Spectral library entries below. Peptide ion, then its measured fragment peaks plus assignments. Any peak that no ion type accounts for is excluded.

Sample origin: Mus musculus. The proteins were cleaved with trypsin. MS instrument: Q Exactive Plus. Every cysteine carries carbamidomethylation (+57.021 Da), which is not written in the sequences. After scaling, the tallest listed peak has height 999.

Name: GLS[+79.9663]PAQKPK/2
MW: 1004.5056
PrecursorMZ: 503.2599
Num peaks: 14
129.103 37 y1-H2O
143.118 54 a2
226.155 28 y2-H2O
240.134 221 b3-H3PO4
244.166 127 y2
297.156 59 internal-PAQ
334.708 261 y6^2
338.112 66 b3
369.219 774 y7-H3PO4^2
425.251 225 internal-PAQK
454.271 428 p-H3PO4^2
500.319 327 y4
571.358 290 y5
668.410 999 y6
P(correct): 99%

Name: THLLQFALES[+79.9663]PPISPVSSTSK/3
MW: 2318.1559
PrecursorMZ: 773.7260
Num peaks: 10
239.114 50 b2
352.196 42 b3
465.284 39 b4
550.298 54 y11^2
705.379 307 y7
740.407 168 b6
792.411 549 y8
811.443 392 b7
905.497 335 y9
1002.546 999 y10
P(correct): 99%

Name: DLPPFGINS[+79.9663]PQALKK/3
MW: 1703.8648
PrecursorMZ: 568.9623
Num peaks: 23
129.102 79 y1-H2O
130.086 17 y1-NH3
147.113 25 y1
201.123 382 a2
217.133 43 internal-PF-CO
229.118 47 b2
242.187 15 internal-LK
245.127 15 internal-PF
275.207 85 y2
302.150 25 internal-PFG
342.723 64 y6^2
388.290 35 y3
399.202 49 internal-PPFG
405.218 81 b4-H2O
434.254 46 y8-H3PO4^2
512.285 140 internal-PPFGI
592.843 141 y11-H3PO4^2
626.331 404 internal-PPFGIN
641.370 746 y12-H3PO4^2
684.433 486 y6
689.895 999 y13-H3PO4^2
738.887 473 y13^2
1037.608 310 y10-H3PO4
P(correct): 99%